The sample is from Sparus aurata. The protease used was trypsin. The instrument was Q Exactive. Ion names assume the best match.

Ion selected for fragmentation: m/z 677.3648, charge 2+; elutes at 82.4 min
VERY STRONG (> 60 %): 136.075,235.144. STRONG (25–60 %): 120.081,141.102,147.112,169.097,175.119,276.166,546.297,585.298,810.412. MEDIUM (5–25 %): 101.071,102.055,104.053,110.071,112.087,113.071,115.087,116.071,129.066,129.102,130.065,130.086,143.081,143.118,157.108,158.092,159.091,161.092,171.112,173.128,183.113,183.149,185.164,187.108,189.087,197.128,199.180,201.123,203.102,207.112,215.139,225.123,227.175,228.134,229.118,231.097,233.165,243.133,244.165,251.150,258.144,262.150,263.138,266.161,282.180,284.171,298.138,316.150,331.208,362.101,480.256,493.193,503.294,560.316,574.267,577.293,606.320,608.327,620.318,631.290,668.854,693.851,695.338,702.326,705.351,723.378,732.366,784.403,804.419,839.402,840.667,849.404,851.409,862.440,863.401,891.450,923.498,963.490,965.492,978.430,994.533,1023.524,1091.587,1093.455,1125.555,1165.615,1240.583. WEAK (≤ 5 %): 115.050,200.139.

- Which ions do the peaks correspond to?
  110.071: immonium H | 129.102: y1-H2O+ | 130.086: y1-NH3+ | 136.075: immonium Y | 147.112: y1+ | 235.144: a2+ | 263.138: b2+ | 266.161: y2-H2O+ | 282.180: internal-PAI | 284.171: y2+ | 546.297: y9++ | 560.316: y4+ | 668.854: parent-NH3++ | 695.338: internal-PAISYY | 723.378: y5+ | 810.412: y6+ | 923.498: y7+ | 994.533: y8+ | 1091.587: y9+

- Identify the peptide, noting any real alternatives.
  {"YVPAISYYIHK": 0.99}
Probably mixed in: YVDDMFPPDTR, 2+, precursor 678.30. Ions: 175.119: y1+ | 276.166: y2+ | 493.193: b4+ | 585.298: y5+ | 732.366: y6+ | 863.401: y7+ | 978.430: y8+ | 1093.455: y9+